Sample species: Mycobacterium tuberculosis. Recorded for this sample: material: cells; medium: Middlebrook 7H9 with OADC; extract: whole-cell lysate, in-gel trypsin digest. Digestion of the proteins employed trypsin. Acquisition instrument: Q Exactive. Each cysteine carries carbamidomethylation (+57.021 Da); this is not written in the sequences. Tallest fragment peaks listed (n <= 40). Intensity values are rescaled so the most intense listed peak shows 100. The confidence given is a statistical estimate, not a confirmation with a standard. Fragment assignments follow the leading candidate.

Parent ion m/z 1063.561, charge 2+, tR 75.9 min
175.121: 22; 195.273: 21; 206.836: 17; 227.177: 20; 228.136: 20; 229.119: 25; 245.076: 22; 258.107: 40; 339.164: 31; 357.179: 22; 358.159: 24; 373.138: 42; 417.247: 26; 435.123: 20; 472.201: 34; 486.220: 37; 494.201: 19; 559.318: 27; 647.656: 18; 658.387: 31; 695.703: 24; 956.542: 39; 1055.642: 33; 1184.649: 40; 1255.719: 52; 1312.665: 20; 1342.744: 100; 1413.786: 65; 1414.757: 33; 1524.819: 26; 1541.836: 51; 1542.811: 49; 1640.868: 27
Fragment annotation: 175.121 y1 +R; 417.247 y3 +LE; 559.318 y5 +AA; 658.387 y6 +V; 956.542 y9 +AQV; 1055.642 y10 +V; 1184.649 y11 +E; 1255.719 y12 +A; 1342.744 y13 +S; 1413.786 y14 +A; 1541.836 y15 +Q; 1640.868 y16 +V; 229.119 b2 +ID; 358.159 b3 +E; 486.220 b4 +Q; 1524.819 y15-NH3; 228.136 internal QV; 245.076 internal DE; 258.107 internal EQ; 357.179 internal EQV; 373.138 internal DEQ
Ranking:
* IDEQVQASAEVAQVVAALER	0.99
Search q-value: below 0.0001 | Neutral mass: 2125.107 Da | Order taken from the database: I1-D2, A12-V14, L18-E19